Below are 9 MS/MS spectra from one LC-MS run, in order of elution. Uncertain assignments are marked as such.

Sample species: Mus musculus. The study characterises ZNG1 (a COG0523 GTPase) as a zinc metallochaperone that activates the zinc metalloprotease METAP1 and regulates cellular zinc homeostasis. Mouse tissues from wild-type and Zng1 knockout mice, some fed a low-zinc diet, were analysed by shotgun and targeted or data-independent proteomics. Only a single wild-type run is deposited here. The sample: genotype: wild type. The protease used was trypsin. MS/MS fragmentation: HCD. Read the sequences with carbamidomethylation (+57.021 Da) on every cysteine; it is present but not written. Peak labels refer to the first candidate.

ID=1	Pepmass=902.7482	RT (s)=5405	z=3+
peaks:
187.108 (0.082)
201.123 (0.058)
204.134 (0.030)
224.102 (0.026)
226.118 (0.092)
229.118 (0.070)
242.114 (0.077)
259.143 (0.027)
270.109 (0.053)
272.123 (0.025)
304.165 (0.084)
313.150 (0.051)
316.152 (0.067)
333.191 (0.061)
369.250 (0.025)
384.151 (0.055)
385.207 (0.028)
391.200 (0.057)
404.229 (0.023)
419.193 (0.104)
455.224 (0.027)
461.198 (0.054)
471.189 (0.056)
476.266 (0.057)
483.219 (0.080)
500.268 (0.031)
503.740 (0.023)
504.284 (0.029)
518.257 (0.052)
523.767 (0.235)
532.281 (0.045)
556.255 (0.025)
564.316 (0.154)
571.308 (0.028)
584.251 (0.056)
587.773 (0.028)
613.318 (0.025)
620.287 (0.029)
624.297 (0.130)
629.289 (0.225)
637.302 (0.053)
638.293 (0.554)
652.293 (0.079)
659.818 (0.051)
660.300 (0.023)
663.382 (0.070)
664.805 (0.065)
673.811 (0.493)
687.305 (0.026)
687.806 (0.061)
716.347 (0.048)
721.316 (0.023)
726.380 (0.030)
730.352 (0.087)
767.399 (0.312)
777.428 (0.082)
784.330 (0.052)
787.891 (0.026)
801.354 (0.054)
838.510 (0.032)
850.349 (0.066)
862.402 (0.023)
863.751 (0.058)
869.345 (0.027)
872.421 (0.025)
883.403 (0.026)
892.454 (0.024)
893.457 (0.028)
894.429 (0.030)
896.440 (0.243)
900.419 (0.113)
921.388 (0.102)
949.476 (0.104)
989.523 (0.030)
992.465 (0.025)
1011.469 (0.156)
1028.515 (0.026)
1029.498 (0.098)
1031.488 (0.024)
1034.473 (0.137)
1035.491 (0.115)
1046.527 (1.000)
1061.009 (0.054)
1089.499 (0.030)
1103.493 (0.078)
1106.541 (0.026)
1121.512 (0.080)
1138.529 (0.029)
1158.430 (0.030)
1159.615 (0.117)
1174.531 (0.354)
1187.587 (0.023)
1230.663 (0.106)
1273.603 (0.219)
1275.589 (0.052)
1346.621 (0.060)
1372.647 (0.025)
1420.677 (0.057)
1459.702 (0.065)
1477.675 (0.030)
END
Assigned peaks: none
Sequence: unidentified

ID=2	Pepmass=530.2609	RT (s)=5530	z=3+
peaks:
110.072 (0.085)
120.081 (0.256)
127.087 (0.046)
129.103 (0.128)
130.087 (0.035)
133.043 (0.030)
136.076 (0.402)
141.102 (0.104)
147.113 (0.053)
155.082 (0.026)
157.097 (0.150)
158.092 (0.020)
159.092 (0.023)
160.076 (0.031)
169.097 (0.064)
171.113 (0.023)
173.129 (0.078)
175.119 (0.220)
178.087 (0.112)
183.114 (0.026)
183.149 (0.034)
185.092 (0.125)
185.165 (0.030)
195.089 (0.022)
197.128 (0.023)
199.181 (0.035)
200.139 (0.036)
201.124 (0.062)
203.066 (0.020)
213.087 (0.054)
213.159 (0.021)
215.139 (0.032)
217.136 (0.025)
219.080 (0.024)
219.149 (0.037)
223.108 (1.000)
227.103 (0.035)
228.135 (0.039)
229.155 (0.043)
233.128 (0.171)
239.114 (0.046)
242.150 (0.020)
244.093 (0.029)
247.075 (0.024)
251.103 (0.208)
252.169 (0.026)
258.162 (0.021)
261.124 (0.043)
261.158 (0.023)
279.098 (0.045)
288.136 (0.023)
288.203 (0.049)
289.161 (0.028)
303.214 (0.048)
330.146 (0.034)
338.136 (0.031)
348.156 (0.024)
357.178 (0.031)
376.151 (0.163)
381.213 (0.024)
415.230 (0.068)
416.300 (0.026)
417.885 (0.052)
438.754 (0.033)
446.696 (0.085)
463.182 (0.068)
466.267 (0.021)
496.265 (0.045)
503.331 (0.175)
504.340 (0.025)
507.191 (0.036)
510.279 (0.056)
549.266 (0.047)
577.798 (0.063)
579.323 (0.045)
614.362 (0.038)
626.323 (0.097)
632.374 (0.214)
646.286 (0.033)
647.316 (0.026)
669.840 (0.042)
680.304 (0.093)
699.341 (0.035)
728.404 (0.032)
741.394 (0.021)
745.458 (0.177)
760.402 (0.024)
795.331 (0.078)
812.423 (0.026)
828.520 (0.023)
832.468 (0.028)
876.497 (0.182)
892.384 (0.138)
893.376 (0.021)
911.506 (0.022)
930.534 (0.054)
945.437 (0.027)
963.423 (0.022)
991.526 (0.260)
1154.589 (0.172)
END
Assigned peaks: y1 +K 147.11, y4 +S[Formyl]IK 503.33, y4^2 252.17, y5 +E 632.37, y6 +L 745.46, y7 +M 876.50, y7^2 438.75, y8 +D 991.53, y8^2 496.27, y9 +Y 1154.59, y9^2 577.80, y10^2 +P 626.32, y10^3 417.89, y11^2 +S 669.84, b2 +SY 251.10, b3 +S 338.14, y1-H2O 129.10, y1-NH3 130.09, y5-H2O 614.36, a2 223.11, internal SP-CO 157.10, internal SP 185.09, internal PY 261.12, internal YSP-H2O 330.15, internal YSP 348.16, imm Y 136.08
Sequence: SYSPYDMLES[Formyl]IKK
Certainty: probable
Species: Mus musculus

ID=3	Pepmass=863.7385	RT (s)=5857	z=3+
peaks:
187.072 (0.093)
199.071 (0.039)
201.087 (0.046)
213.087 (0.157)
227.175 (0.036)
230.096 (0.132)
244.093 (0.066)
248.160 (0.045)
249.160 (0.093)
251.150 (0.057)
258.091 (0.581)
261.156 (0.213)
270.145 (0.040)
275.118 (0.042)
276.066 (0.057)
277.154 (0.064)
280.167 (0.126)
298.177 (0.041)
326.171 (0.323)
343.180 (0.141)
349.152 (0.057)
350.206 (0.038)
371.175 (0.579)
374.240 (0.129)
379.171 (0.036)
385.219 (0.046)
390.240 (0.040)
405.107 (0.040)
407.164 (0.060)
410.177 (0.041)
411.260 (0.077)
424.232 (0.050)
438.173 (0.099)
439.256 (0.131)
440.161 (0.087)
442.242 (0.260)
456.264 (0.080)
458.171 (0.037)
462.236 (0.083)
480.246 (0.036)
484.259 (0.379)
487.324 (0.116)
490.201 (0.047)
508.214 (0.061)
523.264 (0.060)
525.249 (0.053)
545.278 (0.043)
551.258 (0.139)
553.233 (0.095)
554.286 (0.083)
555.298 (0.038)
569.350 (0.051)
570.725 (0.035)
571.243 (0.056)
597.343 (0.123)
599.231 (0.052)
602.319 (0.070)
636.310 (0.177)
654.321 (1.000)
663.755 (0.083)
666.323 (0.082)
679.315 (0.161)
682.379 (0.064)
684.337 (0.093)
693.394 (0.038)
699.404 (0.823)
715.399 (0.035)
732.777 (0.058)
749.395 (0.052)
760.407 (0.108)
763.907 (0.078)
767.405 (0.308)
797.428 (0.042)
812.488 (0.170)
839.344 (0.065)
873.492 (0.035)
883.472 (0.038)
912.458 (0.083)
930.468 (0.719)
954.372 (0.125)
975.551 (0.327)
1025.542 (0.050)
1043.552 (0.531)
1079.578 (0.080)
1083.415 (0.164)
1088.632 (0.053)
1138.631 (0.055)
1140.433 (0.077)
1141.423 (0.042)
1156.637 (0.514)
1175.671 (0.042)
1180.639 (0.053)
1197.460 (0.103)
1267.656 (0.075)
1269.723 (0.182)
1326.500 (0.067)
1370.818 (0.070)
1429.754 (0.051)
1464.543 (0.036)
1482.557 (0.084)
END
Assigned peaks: y2 +NK 261.16, y3 +I 374.24, y4 +I 487.32, y6 +PD 699.40, y6^2 350.21, y7 +I 812.49, y8 +Y 975.55, y9 +I 1088.63, y10 +S 1175.67, b4 438.17, b5 +I 551.26, b6 +Q 679.32, b7 +C 839.34, b8 +D 954.37, b9 +E 1083.42, b10 +G 1140.43, b10^2 570.73, b11 +G 1197.46, b11^2 599.23, b12 +E 1326.50, b12^2 663.76, y6-NH3 682.38, b14-H2O 1482.56, a4 410.18, a5 523.26, internal EGG 244.09, internal IPD 326.17, internal IYI 390.24, internal CDE 405.11, internal IPDI 439.26
Sequence: ANDHIQCDEGGESSIYIPDIINK picked at isotope +1
Certainty: confident
Species: Mus musculus

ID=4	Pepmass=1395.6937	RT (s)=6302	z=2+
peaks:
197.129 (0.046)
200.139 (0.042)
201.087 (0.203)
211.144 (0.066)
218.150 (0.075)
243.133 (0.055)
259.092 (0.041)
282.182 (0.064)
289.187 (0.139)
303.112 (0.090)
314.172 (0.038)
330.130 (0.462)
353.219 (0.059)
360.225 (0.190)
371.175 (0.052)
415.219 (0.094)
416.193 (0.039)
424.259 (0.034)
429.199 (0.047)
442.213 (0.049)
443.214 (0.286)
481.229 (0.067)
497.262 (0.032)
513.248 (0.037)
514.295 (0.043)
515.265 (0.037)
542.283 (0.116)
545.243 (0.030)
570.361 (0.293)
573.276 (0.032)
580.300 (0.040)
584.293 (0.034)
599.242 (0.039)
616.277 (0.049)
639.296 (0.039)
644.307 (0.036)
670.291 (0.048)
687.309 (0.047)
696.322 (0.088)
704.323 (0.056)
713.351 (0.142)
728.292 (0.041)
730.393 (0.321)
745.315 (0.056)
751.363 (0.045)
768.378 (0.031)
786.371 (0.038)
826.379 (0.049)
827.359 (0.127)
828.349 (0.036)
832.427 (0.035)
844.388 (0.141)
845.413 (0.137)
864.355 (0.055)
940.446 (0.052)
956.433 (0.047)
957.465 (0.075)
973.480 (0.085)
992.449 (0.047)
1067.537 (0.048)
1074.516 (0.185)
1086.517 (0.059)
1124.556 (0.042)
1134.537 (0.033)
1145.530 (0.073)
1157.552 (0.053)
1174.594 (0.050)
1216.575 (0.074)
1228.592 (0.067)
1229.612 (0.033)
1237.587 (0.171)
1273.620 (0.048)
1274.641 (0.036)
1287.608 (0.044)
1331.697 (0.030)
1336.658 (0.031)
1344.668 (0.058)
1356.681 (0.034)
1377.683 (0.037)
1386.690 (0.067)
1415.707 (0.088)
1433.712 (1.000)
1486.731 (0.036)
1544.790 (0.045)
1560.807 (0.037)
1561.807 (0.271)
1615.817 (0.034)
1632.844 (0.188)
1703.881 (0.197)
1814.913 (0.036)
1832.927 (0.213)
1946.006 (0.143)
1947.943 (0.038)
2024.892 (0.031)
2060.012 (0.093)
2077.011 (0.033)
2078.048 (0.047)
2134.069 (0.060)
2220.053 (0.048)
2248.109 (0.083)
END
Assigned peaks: y2 +AK 218.15, y3 +A 289.19, y4 +A 360.23, y6 +PL 570.36, y7 +C 730.39, y8 +D 845.41, y9 +Q 973.48, y10 +T 1074.52, y11 +Y 1237.59, y12 +V 1336.66, y13 +P 1433.71, y14 +K 1561.81, y15 +A 1632.84, y16 +A 1703.88, y17 +E 1832.93, y18 +I 1946.01, y20 +GM 2134.07, y20^2 1067.54, y21 +N 2248.11, y21^2 1124.56, b2 +AE 201.09, b3 +E 330.13, b4 +I 443.21, b5 +V 542.28, b7 +NG 713.35, b8 +M 844.39, b9 +I 957.47, b10 +E 1086.52, b11 +A 1157.55, b12 +A 1228.59, b13 +K 1356.68, b19 2060.01, y2-H2O 200.14, y13-H2O 1415.71, y14-NH3 1544.79, y15-NH3 1615.82, y17-H2O 1814.91, b6-NH3 639.30, b7-NH3 696.32, b8-H2O 826.38, b8-NH3 827.36, b9-NH3 940.45, a4 415.22, p-NH3^2 1386.69, internal PV 197.13, internal PL 211.14, internal EI 243.13, internal EE 259.09, internal PLA 282.18, internal NGM 303.11, internal IEA 314.17, internal PLAA 353.22, internal CPL 371.18, internal PLAAA 424.26, internal CPLA 442.21, internal PVYTQD 704.32
Sequence: AEEIVNGMIEAAKPVYTQDCPLAAAK picked at isotope +1
Certainty: confident
Species: Mus musculus

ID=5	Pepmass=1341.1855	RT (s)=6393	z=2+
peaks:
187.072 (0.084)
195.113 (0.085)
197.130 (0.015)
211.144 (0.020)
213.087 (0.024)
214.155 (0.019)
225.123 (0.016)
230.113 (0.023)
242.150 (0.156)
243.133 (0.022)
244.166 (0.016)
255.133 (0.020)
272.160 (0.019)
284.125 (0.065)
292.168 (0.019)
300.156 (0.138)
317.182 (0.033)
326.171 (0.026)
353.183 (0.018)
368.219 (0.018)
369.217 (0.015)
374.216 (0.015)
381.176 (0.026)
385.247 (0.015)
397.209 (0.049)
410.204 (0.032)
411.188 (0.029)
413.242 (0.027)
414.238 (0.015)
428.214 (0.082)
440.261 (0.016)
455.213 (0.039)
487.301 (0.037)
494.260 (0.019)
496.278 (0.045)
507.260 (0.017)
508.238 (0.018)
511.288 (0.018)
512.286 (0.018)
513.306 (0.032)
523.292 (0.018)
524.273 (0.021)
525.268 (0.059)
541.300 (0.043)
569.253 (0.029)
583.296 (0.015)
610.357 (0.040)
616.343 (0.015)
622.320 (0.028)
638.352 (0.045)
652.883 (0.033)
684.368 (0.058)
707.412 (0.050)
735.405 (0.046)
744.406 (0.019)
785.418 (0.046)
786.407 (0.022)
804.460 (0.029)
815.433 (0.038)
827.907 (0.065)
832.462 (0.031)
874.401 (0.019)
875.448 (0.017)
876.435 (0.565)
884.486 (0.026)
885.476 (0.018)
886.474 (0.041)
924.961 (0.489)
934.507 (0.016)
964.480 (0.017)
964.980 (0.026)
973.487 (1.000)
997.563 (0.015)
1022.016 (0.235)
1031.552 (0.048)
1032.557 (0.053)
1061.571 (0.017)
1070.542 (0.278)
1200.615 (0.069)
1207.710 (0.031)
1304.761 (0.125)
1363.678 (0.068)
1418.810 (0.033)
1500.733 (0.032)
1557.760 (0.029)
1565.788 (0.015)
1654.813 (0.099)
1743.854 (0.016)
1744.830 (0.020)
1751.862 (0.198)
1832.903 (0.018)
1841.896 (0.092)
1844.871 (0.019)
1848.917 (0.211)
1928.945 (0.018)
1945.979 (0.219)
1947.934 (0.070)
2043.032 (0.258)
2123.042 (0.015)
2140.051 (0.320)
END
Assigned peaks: y3 +QAR 374.22, y4 +L 487.30, y5 +E 616.34, y6 +Q 744.41, y7 +A 815.43, y8 +A 886.47, y11 +GAW 1200.62, y12 +Y 1363.68, y13 +H 1500.73, y14 +G 1557.76, y15 +P 1654.81, y15^2 827.91, y16 +P 1751.86, y16^2 876.44, y17 +P 1848.92, y17^2 924.96, y18 +P 1945.98, y18^2 973.49, y19 +P 2043.03, y19^2 1022.02, y20^2 +P 1070.54, b2 +GE 187.07, b3 +L 300.16, b4 +Q 428.21, b5 +L 541.30, b6 +P 638.35, b7 +P 735.41, b8 +P 832.46, y18-NH3 1928.95, y18-H2O^2 964.48, y18-NH3^2 964.98, y20-NH3 2123.04, b4-H2O 410.20, b4-NH3 411.19, b5-H2O 523.29, b5-NH3 524.27, a3 272.16, a5 513.31, a6 610.36, a7 707.41, a8 804.46, internal PP 195.11, internal LP 211.14, internal LQ-CO 214.16, internal EL-H2O 225.12, internal LQ 242.15, internal EL 243.13, internal PPP 292.17, internal PPPPGH 583.30
Sequence: GELQLPPPPPPGHYGAWAAQELQAR picked at isotope +1
Certainty: confident
Species: Mus musculus

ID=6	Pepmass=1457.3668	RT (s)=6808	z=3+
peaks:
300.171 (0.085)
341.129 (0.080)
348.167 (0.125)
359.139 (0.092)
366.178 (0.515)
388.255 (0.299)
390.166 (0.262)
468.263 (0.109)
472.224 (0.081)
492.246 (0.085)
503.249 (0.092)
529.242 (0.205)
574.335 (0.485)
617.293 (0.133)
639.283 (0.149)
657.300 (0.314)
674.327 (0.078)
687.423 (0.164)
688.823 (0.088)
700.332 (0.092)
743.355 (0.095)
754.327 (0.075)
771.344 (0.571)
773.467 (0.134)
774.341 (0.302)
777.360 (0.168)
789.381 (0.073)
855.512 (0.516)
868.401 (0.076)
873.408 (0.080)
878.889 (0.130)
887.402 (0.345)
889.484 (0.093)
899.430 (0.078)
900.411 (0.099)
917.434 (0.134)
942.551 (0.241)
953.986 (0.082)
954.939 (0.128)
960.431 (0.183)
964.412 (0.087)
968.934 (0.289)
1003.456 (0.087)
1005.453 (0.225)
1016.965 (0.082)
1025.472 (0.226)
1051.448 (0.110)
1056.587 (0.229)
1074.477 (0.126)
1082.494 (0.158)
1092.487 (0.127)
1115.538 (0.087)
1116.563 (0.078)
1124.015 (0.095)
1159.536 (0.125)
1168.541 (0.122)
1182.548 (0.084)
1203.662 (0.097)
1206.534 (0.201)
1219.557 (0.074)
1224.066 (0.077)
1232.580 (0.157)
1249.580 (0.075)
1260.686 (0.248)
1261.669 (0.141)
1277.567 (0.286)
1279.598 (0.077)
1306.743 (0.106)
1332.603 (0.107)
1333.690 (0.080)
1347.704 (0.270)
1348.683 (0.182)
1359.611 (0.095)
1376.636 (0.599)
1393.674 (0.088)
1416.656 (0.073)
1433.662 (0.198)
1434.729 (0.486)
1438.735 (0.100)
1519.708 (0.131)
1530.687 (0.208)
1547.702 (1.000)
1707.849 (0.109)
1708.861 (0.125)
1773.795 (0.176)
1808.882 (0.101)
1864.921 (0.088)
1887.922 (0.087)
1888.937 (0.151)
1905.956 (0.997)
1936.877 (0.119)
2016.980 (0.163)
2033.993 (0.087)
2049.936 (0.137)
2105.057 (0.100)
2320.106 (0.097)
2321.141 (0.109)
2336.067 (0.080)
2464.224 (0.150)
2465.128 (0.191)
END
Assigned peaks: y3 +IQK 388.26, y4 +W 574.34, y5 +L 687.42, y7 +PA 855.51, y8 +S 942.55, y9 +N 1056.59, y10 +F 1203.66, y11 +G 1260.69, y12 +S 1347.70, y13 +S 1434.73, y15 +CL 1707.85, y16 +T 1808.88, y17 +P 1905.96, y18 +Q 2033.99, y19 +A 2105.06, y21 +NT 2320.11, b3 +DLH 366.18, b4 +Y 529.24, b5 +Q 657.30, b6 +N 771.34, b7 +P 868.40, b8 +H 1005.45, b9 +S 1092.49, b10 +N 1206.53, b11 +A 1277.57, b11^2 639.28, b12 +V 1376.64, b12^2 688.82, b13 +G 1433.66, b14 +N 1547.70, b14^2 774.34, b16 +PE 1773.80, b16^2 887.40, b17 +Y 1936.88, b17^2 968.93, b18 +L 2049.94, b18^2 1025.47, b19^2 +N 1082.49, b21 +TA 2336.07, b21^2 1168.54, b22^2 +Q 1232.58, y17-H2O 1887.92, y17-NH3 1888.94, y18-NH3 2016.98, b3-H2O 348.17, b6-NH3 754.33, b9-H2O 1074.48, b12-NH3 1359.61, b14-NH3 1530.69, b16-NH3^2 878.89, b17-NH3^2 960.43, b18-NH3^2 1016.97, b20-H2O^2 1124.02, b21-H2O^2 1159.54, b22-NH3^2 1224.07, a11 1249.58, a14 1519.71, internal LW 300.17, internal PTC-H2O 341.13, internal PTC 359.14, internal PEY 390.17, internal PALW 468.26, internal PTCL 472.22, internal YLNT 492.25, internal PEYL 503.25, internal PEYLN 617.29, y15+i 1708.86
Sequence: DLHYQNPHSNAVGNPEYLNTAQPTCLSSGFNSPALWIQK picked at isotope +1
Certainty: confident
Species: Mus musculus

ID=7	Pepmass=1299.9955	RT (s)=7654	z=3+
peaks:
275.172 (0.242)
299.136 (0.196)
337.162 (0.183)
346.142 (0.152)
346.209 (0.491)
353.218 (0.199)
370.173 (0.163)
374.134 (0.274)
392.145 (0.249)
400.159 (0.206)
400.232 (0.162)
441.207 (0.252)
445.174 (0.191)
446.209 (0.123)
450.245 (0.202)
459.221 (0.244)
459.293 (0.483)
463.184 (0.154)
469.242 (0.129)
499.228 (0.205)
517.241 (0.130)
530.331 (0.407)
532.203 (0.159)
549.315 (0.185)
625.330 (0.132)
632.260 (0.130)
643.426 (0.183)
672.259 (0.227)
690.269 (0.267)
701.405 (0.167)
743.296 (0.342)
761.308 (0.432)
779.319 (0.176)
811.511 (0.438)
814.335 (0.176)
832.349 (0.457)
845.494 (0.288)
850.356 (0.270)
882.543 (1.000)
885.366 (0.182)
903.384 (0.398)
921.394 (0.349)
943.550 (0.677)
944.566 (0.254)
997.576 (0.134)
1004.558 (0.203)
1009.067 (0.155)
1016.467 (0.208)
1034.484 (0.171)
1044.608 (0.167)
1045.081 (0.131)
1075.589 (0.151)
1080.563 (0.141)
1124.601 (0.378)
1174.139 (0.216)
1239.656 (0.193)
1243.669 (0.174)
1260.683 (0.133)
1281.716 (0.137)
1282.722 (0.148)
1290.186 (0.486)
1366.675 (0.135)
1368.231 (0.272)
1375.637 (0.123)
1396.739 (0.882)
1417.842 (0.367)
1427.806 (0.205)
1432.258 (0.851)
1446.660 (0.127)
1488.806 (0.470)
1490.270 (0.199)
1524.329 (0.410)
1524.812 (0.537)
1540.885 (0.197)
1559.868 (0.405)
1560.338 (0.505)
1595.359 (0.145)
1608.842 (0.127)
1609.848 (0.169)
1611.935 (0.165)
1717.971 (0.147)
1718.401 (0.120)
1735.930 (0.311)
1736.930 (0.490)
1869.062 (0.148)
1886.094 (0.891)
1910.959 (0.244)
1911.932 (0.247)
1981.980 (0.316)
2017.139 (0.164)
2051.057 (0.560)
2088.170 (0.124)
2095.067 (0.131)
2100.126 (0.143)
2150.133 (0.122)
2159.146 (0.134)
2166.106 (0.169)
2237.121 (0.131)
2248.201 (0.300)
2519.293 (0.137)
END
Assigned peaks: y2 +QK 275.17, y3 +A 346.21, y4 +L 459.29, y5 +A 530.33, y8 +PAL 811.51, y9 +A 882.54, y10 +D 997.58, y14 1417.84, y18 1886.09, y18^2 943.55, y19 +M 2017.14, y19^2 1009.07, y20 +A 2088.17, y21 +C 2248.20, y21^2 1124.60, y22^2 +V 1174.14, y23^2 +M 1239.66, y24^2 +T 1290.19, y26^2 +GV 1368.23, y27^2 +G 1396.74, y28^2 +A 1432.26, y29^2 +L 1488.81, y30^2 +A 1524.33, y32^2 +AA 1595.36, b3 +EDF 392.15, b4 +A 463.18, b8 779.32, b9 +A 850.36, b10 +A 921.39, b11 +L 1034.48, y18-NH3 1869.06, b3-H2O 374.13, b4-H2O 445.17, b5-H2O 532.20, b7-H2O 690.27, b8-H2O 761.31, b9-H2O 832.35, b10-H2O 903.38, b11-H2O 1016.47, internal APAL 353.22
Sequence: EDFASGTAAALAGGVTMVCAMPNTRPPIIDAPALALAQK picked at isotope +1
Certainty: confident
Species: Mus musculus

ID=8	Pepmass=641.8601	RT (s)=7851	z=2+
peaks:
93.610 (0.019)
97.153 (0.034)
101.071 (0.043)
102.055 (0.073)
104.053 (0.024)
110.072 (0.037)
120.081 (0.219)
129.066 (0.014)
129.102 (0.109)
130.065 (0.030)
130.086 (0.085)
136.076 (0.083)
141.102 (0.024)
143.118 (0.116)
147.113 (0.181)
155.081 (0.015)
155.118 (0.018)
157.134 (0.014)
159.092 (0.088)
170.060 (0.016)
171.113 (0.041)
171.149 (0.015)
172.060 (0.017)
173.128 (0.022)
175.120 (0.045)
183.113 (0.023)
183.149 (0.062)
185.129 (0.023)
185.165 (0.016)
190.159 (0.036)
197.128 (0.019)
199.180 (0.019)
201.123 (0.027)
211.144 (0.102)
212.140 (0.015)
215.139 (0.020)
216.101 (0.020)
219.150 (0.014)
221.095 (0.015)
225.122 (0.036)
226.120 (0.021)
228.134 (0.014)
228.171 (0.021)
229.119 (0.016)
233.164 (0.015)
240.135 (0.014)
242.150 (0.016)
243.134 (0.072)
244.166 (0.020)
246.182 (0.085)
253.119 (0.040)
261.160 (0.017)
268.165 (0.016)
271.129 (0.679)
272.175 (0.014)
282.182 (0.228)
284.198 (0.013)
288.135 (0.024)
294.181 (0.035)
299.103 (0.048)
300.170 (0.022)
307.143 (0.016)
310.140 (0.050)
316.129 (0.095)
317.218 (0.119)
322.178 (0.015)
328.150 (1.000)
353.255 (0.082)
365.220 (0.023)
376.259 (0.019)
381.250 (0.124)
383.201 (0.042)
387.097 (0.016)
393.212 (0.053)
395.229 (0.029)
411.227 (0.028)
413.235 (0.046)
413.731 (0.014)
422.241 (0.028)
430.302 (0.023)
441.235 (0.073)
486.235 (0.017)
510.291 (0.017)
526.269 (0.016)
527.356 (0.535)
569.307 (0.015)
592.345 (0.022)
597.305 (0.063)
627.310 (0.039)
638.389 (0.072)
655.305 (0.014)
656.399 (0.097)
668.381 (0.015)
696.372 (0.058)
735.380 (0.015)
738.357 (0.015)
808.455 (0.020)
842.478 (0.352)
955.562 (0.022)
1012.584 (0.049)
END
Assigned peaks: y1 +K 147.11, y2 +V 246.18, y3 +A 317.22, y4 +L 430.30, y5 +P 527.36, y6 +E 656.40, y7 +W 842.48, y8 +I 955.56, y9 +G 1012.58, b2 +[Formyl]-EL 271.13, b3 +G 328.15, b4 +I 441.24, b5 +W 627.31, y1-H2O 129.10, y1-NH3 130.09, y2-H2O 228.17, y6-H2O 638.39, b2-H2O 253.12, b3-H2O 310.14, a2 243.13, internal LG-CO 143.12, internal LA-CO 157.13, internal LG 171.11, internal PL-CO 183.15, internal LA 185.13, internal PL 211.14, internal IW-CO 272.18, internal PLA 282.18, internal LGI 284.20, internal WE-CO 288.14, internal IW 300.17, internal WE 316.13, internal PLAV 381.25, internal EPLA 411.23, internal GIWE 486.24, internal IWEP 526.27, imm E 102.06, imm W 159.09
Sequence: [Formyl]-ELGIWEPLAVK
Certainty: probable
Species: Mus musculus

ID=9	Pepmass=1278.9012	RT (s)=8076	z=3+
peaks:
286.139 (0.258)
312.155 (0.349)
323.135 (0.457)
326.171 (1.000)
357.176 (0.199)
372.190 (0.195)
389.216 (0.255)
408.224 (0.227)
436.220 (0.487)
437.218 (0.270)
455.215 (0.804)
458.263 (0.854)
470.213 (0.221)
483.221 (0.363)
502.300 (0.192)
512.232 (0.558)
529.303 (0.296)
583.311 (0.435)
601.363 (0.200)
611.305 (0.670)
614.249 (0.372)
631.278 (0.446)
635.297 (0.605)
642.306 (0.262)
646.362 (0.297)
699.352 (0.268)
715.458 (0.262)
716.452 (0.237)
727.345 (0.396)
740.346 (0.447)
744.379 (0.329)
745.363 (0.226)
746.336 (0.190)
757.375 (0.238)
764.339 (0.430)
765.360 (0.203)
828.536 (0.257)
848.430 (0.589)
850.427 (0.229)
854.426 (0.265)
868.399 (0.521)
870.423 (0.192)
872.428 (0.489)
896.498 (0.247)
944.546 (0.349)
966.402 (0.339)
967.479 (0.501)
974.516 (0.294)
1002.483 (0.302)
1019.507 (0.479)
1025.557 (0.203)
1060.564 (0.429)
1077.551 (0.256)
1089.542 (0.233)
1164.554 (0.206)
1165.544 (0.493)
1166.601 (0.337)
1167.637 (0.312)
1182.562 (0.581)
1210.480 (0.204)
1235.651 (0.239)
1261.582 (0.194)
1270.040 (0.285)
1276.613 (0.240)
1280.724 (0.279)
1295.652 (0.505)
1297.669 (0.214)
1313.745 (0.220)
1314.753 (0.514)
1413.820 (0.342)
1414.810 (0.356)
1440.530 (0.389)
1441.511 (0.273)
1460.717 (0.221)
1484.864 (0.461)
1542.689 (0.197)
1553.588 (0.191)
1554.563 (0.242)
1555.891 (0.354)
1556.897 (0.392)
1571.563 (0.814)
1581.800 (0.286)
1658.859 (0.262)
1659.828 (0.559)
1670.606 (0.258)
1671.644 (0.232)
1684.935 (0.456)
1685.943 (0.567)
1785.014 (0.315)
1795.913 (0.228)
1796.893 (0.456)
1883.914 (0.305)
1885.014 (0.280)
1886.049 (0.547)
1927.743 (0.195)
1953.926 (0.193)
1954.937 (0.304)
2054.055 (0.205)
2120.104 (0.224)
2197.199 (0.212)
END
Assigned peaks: y6 635.30, y7 +E 764.34, y9 +SD 966.40, y11 +DE 1210.48, y13 +DD 1440.53, y14 +M 1571.56, y15 +V 1670.61, y17 +EQ 1927.74, b6 631.28, b7 +L 744.38, b8 +Q 872.43, b9 +F 1019.51, b10 +Y 1182.56, b11 +I 1295.65, y7-H2O 746.34, y14-NH3 1554.56, b5-NH3 483.22, b6-NH3 614.25, b7-NH3 727.35, b8-H2O 854.43, b9-NH3 1002.48, b10-H2O 1164.55, b10-NH3 1165.54, internal VEG 286.14, internal PEV 326.17, internal VEQ 357.18, internal LQF 389.22, internal PEVE 455.22, internal PEVEG 512.23, internal PEVEGV 611.31
Sequence: SGIQNMLQFYIPEVEGVEQVMDDDESDEKEANSS picked at isotope +2
Certainty: probable
Species: Mus musculus